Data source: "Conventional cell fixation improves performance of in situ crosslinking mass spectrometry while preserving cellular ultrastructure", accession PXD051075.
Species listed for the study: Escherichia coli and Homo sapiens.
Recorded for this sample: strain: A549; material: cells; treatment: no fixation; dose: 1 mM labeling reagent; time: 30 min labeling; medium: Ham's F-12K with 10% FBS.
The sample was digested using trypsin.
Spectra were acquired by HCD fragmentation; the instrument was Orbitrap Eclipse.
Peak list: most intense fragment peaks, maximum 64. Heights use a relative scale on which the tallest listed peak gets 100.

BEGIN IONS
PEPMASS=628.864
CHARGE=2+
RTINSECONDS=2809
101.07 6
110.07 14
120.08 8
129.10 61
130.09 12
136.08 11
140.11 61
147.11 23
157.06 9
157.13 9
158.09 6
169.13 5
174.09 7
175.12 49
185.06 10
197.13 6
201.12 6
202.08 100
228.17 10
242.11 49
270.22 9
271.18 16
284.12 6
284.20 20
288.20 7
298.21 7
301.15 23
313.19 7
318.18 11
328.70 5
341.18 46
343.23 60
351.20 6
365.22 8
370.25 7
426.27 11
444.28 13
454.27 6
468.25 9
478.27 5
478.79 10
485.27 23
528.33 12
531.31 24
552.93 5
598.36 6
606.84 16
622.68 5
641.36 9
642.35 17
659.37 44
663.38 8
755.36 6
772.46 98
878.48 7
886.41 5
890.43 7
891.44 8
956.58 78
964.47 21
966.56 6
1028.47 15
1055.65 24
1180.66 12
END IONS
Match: SNVK[Propionyl]IQSTPVK
Confidence: 0.90
PTMs: propionylation on K4
Chemical formula: C55H97N15O18
Intensity explained: 61%
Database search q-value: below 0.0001
Source protein: Ras-related protein Rab-1A (RAB1A, P62820)
Observed mass: 1255.713 Da
Stretches of unproven order: S1-N2, P9-V10
Assigned peaks: 147.11 = y(1); 343.23 = y(3); 444.28 = y(4); 531.31 = y(5); 659.37 = y(6); 772.46 = y(7); 956.58 = y(8); 478.79 = y(8)^2+; 1055.65 = y(9); 528.33 = y(9)^2+; 202.08 = b(2); 301.15 = b(3); 485.27 = b(4); 598.36 = b(5); 129.10 = y(1)-H2O; 130.09 = y(1)-NH3; 228.17 = y(2)-H2O; 426.27 = y(4)-H2O; 641.36 = y(6)-H2O; 642.35 = y(6)-NH3; 185.06 = b(2)-NH3; 284.12 = b(3)-NH3; 468.25 = b(4)-NH3; 174.09 = a(2); 169.13 = internal PV-CO; 197.13 = internal PV; 270.22 = internal K[Propionyl]I-CO; 284.20 = internal VK[Propionyl]; 298.21 = internal K[Propionyl]I; 101.07 = Imm-Q